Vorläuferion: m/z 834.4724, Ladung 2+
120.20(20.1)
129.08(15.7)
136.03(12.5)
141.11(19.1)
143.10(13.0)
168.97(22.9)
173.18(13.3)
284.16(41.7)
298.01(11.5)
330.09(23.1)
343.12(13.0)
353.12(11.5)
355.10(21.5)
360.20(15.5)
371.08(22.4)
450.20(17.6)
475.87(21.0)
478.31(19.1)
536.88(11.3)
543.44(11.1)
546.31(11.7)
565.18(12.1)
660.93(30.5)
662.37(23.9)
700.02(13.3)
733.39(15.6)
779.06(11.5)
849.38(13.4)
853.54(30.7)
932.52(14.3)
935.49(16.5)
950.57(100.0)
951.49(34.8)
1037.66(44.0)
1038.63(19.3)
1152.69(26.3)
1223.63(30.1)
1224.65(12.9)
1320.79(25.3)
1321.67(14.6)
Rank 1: LSFPADSPPLAVIAAAK
Reliability: highly likely
Next best: none found
PTMs: none
Elemental formula: C78H126N18O22
Precursor mass error: +0.5 ppm
Intensity explained: 57%
Bonds covered: 7 of 16
Protein match: glutamate--tRNA ligase (LOC101244420, A0A3Q7EQU1)
Residues: 5-21
Neutral mass: 1666.930 Da
Order taken from the database: L1-F3, P9-I13, A14-K17
Ion assignments:
120.20(20.1) Imm-F
129.08(15.7) y1-H2O
136.03(12.5) unassigned
141.11(19.1) unassigned
143.10(13.0) unassigned
168.97(22.9) unassigned
173.18(13.3) a2
284.16(41.7) unassigned
298.01(11.5) unassigned
330.09(23.1) b3-H2O
343.12(13.0) y4-NH3
353.12(11.5) unassigned
355.10(21.5) unassigned
360.20(15.5) y4
371.08(22.4) unassigned
450.20(17.6) unassigned
475.87(21.0) y10^2
478.31(19.1) unassigned
536.88(11.3) unassigned
543.44(11.1) unassigned
546.31(11.7) unassigned
565.18(12.1) unassigned
660.93(30.5) y14^2
662.37(23.9) unassigned
700.02(13.3) unassigned
733.39(15.6) unassigned
779.06(11.5) unassigned
849.38(13.4) unassigned
853.54(30.7) y9
932.52(14.3) unassigned
935.49(16.5) unassigned
950.57(100.0) y10
951.49(34.8) y10 M+1
1037.66(44.0) y11
1038.63(19.3) y11 M+1
1152.69(26.3) y12
1223.63(30.1) y13
1224.65(12.9) y13 M+1
1320.79(25.3) y14
1321.67(14.6) y14 M+1

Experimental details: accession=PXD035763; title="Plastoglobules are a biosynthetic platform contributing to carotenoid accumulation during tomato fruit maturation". Species of origin: Solanum lycopersicum. Recorded for this sample: strain: Micro-Tom; material: fruit plastoglobules. The proteins had been digested by trypsin. Measurements were performed with Orbitrap Exploris 480 as the instrument. Expect fragment mass errors of up to 0.5 m/z.